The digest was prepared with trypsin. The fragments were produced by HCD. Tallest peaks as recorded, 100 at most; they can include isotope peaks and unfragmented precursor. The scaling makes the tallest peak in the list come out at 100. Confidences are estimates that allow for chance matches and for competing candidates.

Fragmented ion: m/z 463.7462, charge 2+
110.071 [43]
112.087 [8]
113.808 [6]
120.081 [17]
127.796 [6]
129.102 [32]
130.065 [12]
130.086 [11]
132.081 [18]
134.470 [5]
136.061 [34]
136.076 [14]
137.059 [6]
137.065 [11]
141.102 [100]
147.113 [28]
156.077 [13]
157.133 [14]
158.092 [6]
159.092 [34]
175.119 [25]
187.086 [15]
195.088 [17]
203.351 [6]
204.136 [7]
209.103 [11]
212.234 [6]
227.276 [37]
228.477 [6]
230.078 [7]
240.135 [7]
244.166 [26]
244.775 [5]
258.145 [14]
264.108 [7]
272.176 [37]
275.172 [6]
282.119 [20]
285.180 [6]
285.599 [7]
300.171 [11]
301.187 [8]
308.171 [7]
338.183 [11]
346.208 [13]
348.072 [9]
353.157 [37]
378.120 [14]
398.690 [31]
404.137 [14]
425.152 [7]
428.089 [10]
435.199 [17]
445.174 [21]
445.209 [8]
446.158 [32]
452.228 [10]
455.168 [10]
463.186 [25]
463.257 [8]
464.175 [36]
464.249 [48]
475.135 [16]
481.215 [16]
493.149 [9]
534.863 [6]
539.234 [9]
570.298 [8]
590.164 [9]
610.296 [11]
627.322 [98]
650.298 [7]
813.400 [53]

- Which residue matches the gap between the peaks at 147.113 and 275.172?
  That is a gap of 128.059, so it matches glutamine (Q) (residue mass 128.059).

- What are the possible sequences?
  LWGSHAQK
Estimated probability: 99%

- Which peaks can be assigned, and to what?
  imm. H: 110.071
y1-H2O: 129.102
y1-NH3: 130.086
y1: 147.113
imm. W: 159.092
y2-NH3: 258.145
int GSH-H2O: 264.108
a2: 272.176
y2: 275.172
int GSH: 282.119
b2: 300.171
y3: 346.208
int GSHA: 353.157
y7-NH3 2+: 398.690
y5: 570.298
y6-NH3: 610.296
y6: 627.322
y7: 813.400

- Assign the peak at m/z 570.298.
  m/z 570.298: y5, the last 5 residues (SHAQK), charge 1+.

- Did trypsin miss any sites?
  No missed cleavages.

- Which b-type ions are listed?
  b2.